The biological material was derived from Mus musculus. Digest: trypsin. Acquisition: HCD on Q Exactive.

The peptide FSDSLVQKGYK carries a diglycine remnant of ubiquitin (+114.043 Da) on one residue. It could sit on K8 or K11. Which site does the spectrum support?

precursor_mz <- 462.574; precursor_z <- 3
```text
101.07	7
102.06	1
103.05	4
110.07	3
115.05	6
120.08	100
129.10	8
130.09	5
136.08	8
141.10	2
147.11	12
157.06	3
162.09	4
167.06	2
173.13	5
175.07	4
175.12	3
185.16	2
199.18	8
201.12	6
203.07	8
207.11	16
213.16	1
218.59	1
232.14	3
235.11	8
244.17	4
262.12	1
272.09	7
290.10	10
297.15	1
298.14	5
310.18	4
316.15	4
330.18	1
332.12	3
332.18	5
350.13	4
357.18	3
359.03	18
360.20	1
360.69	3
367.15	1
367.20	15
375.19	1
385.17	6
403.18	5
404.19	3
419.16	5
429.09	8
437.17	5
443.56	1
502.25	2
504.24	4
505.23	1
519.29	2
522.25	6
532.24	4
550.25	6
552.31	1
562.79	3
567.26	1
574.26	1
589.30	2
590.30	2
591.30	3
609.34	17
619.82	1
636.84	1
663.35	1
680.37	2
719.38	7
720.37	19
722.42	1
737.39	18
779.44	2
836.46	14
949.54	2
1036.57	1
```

When tested against y1 at 147.11, y2 at 310.18 and y3 at 367.20, the placement at K8 holds and the placement at K11 does not. Site assignment: K8 (FSDSLVQK[GG]GYK).

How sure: 99%
Peak identities:
147.11	y1
310.18	y2
367.20	y3
609.34	y4
737.39	y5
836.46	y6
949.54	y7
619.82	y10(2+)
235.11	b2
350.13	b3
437.17	b4
550.25	b5
129.10	y1-18
130.09	y1-17
720.37	y5-17
360.69	y5-17(2+)
332.12	b3-18
419.16	b4-18
532.24	b5-18
207.11	a2
522.25	a5
173.13	internal SL-28
175.07	internal SD-28
185.16	internal LV-28
201.12	internal SL
203.07	internal SD
213.16	internal LV
272.09	internal SDS-18
290.10	internal SDS
298.14	internal DSL-18
316.15	internal DSL
403.18	internal SDSL
101.07	imm(Q)
120.08	imm(F)
136.08	imm(Y)